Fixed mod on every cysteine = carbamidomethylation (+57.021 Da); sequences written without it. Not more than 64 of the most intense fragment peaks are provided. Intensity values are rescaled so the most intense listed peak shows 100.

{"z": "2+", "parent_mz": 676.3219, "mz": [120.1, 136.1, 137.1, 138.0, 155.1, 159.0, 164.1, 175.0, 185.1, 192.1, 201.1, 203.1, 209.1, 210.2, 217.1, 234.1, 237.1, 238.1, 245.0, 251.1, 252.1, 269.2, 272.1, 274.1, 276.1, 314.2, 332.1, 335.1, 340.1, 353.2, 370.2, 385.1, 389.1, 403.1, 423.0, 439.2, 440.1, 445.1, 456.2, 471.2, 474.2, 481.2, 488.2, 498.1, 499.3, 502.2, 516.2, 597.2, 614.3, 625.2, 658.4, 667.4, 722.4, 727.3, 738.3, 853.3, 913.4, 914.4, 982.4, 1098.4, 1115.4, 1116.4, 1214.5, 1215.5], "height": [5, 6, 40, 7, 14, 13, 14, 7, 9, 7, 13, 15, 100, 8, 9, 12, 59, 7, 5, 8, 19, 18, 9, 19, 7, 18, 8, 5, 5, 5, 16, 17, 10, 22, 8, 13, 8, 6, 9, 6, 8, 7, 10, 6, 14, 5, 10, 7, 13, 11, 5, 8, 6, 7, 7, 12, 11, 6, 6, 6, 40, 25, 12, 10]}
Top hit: HVSDWLDETNK[+8.0142] (confident)
Mods: a heavy SILAC label on K11; Chemical formula: C52[13C]6H86N14[15N]2O21; Observed mass: 1350.629 Da
Peak labels:
155.1  y1
269.2  y2
370.2  y3
499.3  y4
614.3  y5
727.3  y6
913.4  y7
1115.4  y9
1214.5  y10
237.1  b2
439.2  b4
625.2  b5
738.3  b6
853.3  b7
982.4  b8
137.1  y1-H2O
251.1  y2-H2O
252.1  y2-NH3
353.2  y3-NH3
481.2  y4-H2O
1098.4  y9-NH3
209.1  a2
667.4  p-H2O 2+
159.0  imm. W
914.4  y7 iso1
1116.4  y9 iso1
1215.5  y10 iso1

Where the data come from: Source organism: Homo sapiens. Data were collected on Orbitrap Fusion. Fragment tolerance: 0.5 m/z.